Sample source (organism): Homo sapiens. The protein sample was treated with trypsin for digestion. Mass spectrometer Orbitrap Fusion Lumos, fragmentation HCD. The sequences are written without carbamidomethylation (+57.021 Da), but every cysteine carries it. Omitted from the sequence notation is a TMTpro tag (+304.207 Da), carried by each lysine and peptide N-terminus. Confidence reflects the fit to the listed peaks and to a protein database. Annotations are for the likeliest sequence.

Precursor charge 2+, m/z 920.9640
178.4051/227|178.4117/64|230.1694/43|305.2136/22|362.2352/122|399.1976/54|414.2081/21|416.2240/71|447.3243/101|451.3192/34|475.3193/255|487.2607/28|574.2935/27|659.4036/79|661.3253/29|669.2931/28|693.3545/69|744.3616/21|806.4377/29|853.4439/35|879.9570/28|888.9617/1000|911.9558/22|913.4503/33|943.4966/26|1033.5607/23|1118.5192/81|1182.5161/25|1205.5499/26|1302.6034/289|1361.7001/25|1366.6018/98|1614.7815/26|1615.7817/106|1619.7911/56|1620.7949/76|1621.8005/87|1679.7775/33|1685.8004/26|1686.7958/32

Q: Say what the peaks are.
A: {"305.2136": "cleaved tag", "362.2352": "b1", "399.1976": "y4-NH3", "416.2240": "y4", "447.3243": "a2", "475.3193": "b2", "487.2607": "y5", "574.2935": "y6", "659.4036": "b4", "661.3253": "y7", "744.3616": "y8-CH4SO", "888.9617": "prec-CH4SO^2", "911.9558": "prec-H2O^2", "1033.5607": "b7", "1118.5192": "y11-CH4SO", "1182.5161": "y11", "1205.5499": "y12-CH4SO", "1302.6034": "y13-CH4SO", "1361.7001": "b11-CH4SO", "1366.6018": "y13"}

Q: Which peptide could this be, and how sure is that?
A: GLPSPYNM[Oxidation]SSAPGSR
Conf.: 0.99